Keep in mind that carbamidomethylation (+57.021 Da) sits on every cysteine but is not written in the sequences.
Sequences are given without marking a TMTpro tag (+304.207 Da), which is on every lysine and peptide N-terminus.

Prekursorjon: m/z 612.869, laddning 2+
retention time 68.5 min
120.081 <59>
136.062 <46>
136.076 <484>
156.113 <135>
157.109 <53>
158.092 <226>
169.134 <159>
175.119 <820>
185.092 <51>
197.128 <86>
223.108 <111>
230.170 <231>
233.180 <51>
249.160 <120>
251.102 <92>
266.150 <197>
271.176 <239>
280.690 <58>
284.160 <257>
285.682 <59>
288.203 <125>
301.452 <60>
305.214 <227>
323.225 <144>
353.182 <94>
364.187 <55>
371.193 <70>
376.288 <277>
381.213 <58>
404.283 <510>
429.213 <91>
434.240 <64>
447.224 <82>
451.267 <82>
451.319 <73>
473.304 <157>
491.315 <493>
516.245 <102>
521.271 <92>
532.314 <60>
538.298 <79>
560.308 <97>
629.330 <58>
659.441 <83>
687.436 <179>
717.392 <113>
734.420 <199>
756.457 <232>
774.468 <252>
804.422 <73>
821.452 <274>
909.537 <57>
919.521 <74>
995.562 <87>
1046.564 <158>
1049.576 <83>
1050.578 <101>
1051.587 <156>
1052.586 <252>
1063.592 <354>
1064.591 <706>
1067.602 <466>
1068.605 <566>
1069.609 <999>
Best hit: VSPVSYLR (99%)
Elemental formula: C50[13C]7H94N12[15N]2O15
Share of listed intensity explained: 55%
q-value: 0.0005
Source protein: Nuclear pore membrane glycoprotein 210 (Nup210, Q9QY81)
Organism: Mus musculus
Observed mass: 1223.723 Da
Order not fixed by the main ion series: P3-V4
Fragment assignments:
120.081 <59> [unknown]
136.062 <46> [unknown]
136.076 <484> [Imm-Y]
156.113 <135> [unknown]
157.109 <53> [y1-H2O]
158.092 <226> [y1-NH3]
169.134 <159> [int. PV-CO]
175.119 <820> [y1]
185.092 <51> [int. SP]
197.128 <86> [int. PV]
223.108 <111> [int. SY-CO]
230.170 <231> [unknown]
233.180 <51> [unknown]
249.160 <120> [unknown]
251.102 <92> [int. SY]
266.150 <197> [int. SPV-H2O]
271.176 <239> [y2-NH3]
280.690 <58> [unknown]
284.160 <257> [int. SPV]
285.682 <59> [unknown]
288.203 <125> [y2]
301.452 <60> [unknown]
305.214 <227> [cleaved tag]
323.225 <144> [unknown]
353.182 <94> [unknown]
364.187 <55> [int. SYL]
371.193 <70> [int. SPVS]
376.288 <277> [a1]
381.213 <58> [unknown]
404.283 <510> [b1]
429.213 <91> [unknown]
434.240 <64> [y3-NH3]
447.224 <82> [int. PVSY]
451.267 <82> [y3]
451.319 <73> [unknown]
473.304 <157> [b2-H2O]
491.315 <493> [b2]
516.245 <102> [unknown]
521.271 <92> [y4-NH3]
532.314 <60> [unknown]
538.298 <79> [y4]
560.308 <97> [int. PVSYL]
629.330 <58> [unknown]
659.441 <83> [a4]
687.436 <179> [b4]
717.392 <113> [y6-NH3]
734.420 <199> [y6]
756.457 <232> [b5-H2O]
774.468 <252> [b5]
804.422 <73> [y7-NH3]
821.452 <274> [y7]
909.537 <57> [unknown]
919.521 <74> [b6-H2O]
995.562 <87> [unknown]
1046.564 <158> [unknown]
1049.576 <83> [unknown]
1050.578 <101> [unknown]
1051.587 <156> [unknown]
1052.586 <252> [unknown]
1063.592 <354> [unknown]
1064.591 <706> [unknown]
1067.602 <466> [unknown]
1068.605 <566> [unknown]
1069.609 <999> [unknown]

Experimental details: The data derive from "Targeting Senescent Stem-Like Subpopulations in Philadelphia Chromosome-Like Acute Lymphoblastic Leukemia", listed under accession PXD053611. Source organism: Mus musculus. Sample details: run type: fraction series; material: leukemia cells from xenograft; health: CRLF2-rearranged Ph-like B-cell acute lymphoblastic leukemia; treatment: ruxolitinib in vivo; extract: TiO2 phosphopeptide enrichment; mixed channels: ruxolitinib 0, 3, 7, 28, 56 days in two xenograft models; fraction: 15. Peptides were produced with trypsin as the protease. MS instrument: Q Exactive HF | fragmentation: HCD.